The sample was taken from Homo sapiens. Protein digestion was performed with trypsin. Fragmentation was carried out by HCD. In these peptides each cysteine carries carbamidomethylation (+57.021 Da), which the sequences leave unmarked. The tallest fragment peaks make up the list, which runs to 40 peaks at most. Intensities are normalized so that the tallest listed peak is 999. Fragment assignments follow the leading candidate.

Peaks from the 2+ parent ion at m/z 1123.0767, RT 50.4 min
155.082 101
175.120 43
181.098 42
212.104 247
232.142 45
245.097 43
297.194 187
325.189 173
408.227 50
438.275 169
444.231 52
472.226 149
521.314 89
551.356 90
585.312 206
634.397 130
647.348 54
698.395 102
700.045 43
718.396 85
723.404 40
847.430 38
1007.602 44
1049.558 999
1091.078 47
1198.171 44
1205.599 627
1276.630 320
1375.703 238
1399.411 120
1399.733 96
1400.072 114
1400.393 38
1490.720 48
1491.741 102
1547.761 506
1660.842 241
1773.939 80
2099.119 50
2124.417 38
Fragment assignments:
m/z 175.120: y(1)
m/z 232.142: y(2)
m/z 647.348: y(6)
m/z 718.396: y(7)
m/z 847.430: y(8)
m/z 1205.599: y(11)
m/z 1276.630: y(12)
m/z 1375.703: y(13)
m/z 1490.720: y(14)
m/z 1547.761: y(15)
m/z 1660.842: y(16)
m/z 1773.939: y(17)
m/z 1049.558: y(21)(2+)
m/z 245.097: b(2)
m/z 472.226: b(5)
m/z 585.312: b(6)
m/z 698.395: b(7)
m/z 181.098: b(2)-CH4SO
m/z 408.227: b(5)-CH4SO
m/z 521.314: b(6)-CH4SO
m/z 634.397: b(7)-CH4SO
m/z 444.231: a(5)
m/z 1091.078: precursor-CH4SO(2+)
m/z 155.082: int(PG)
m/z 212.104: int(PN)
m/z 325.189: int(PGGL)
m/z 438.275: int(PGGLL)
m/z 551.356: int(PGGLLL)
Possible peptides:
#1 M[Oxidation]PGGLLLGDVAPNFEANTTVGR - 99%
Mods: oxidation on M1
Formula: C97H157N27O32S
Precursor mass error: +8.0 ppm
From protein: Peroxiredoxin-6 (PRDX6, P30041)
Protein positions: 1-22
Organism: Homo sapiens